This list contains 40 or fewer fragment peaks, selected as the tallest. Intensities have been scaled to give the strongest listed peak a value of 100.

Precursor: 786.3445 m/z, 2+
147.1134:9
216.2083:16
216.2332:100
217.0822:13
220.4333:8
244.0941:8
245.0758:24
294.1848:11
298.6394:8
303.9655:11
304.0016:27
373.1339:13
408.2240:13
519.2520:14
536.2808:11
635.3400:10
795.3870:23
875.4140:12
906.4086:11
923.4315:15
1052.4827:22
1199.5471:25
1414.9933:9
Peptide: DEQFEQC[Carbamidomethyl]VQNFK
How sure: 0.99
Modified residues: carbamidomethylation on C7 | Precursor error: +1.4 ppm | Matched intensity: 52% | Bonds covered: 10 of 11 | From protein: Amphiphysin isoform X1 (amph, A0A8M3AXC2) | Neutral mass: 1570.674 Da
Fragment matches:
y1	147.1134
a2	217.0822
b2	245.0758
y2	294.1848
b3	373.1339
y3	408.2240
y4-17	519.2520
y4	536.2808
y5	635.3400
y6	795.3870
y7-17	906.4086
y7	923.4315
y8	1052.4827
y9	1199.5471

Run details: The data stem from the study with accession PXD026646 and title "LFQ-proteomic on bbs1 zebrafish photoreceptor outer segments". Sampled organism(s): Danio rerio. The sample: material: photoreceptor outer segments (retina); genotype: bbs1 knockout; time: adult, 5 months; extract: sucrose gradient enriched outer segments. The digestion used trypsin. Instrument and fragmentation method: Q Exactive HF, HCD.